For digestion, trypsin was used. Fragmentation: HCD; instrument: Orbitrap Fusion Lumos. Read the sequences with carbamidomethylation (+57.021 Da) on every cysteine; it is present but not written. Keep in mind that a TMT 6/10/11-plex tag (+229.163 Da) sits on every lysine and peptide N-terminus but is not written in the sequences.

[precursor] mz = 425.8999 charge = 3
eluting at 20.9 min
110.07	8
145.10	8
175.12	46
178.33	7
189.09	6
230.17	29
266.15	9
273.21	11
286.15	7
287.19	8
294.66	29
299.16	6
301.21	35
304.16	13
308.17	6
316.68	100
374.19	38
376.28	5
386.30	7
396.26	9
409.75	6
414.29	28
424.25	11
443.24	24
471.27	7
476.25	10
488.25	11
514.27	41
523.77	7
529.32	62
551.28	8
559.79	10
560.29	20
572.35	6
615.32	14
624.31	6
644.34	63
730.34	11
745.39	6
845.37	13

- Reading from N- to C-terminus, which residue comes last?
  R, arginine.

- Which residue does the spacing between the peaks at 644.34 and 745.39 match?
  The distance between the peaks is 101.05, which fits the residue mass of threonine (T), 101.05.

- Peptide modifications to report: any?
  No, none.

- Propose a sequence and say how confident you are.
  1. ALDDTARER	0.99

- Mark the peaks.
    175.12 y1+
  230.17 tag ion
  266.15 y4++
  273.21 a1+
  286.15 y2-H2O+
  301.21 b1+
  304.16 y2+
  308.17 y5-NH3++
  316.68 y5++
  374.19 y6++
  386.30 a2+
  414.29 b2+
  443.24 y3-NH3+
  488.25 y8++
  514.27 y4-NH3+
  529.32 b3+
  615.32 y5-NH3+
  644.34 b4+
  730.34 y6-NH3+
  745.39 b5+
  845.37 y7-NH3+

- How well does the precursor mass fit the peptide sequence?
  The m/z should be 425.9000 in theory, so the error is -0.2 ppm.

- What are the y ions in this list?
  y1, y2, y4, y5, y6 and y8.

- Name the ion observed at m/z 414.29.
  For m/z 414.29, the assignment is b2+: the first 2 residues (AL), charge 1+.